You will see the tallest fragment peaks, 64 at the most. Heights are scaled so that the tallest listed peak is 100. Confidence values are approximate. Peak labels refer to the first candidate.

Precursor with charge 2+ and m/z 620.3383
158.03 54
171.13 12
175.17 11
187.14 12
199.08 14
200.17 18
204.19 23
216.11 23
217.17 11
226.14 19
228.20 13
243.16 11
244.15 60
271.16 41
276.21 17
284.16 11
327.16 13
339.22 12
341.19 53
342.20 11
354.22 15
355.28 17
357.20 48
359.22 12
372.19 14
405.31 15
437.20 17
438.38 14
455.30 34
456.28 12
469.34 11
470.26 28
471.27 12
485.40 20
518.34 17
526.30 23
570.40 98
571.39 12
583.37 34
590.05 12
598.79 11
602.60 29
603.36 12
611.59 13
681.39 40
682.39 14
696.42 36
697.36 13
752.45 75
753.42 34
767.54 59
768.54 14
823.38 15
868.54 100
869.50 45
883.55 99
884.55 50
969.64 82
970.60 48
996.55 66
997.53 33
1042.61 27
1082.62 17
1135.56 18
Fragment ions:
b1: 158.03
y2-NH3: 187.14
y2: 204.19
a2: 243.16
b2: 271.16
y3: 341.19
b3-H2O: 354.22
b3-NH3: 355.28
b3: 372.19
b4-H2O: 455.30
y4: 470.26
y9++: 485.40
b5-H2O: 526.30
y5: 583.37
precursor-H2O++: 611.59
y6: 696.42
y6 isotope: 697.36
b7-H2O: 752.45
b7-H2O isotope: 753.42
y7: 767.54
y7 isotope: 768.54
y8: 868.54
y8 isotope: 869.50
y9: 969.64
y9 isotope: 970.60
y10: 1082.62
Putative peptide: [+43.0058]-NLTTALLEHGK
How sure: 0.85
PTMs: carbamylation on the N-terminus; Error: +0.1 ppm; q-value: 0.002; Residues whose order the peaks leave open: G10-K11

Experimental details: Conditions of this sample: organism: enrichment culture (Acetobacterium wieringae and Comamonas sp.); material: cells; medium: H2/bicarbonate minimal medium; treatment: isoprene; time: 10 days. Digestion was done with trypsin. Instrument and fragmentation method: Orbitrap Fusion Lumos, HCD. MS2 resolution: low (0.5 m/z tolerance).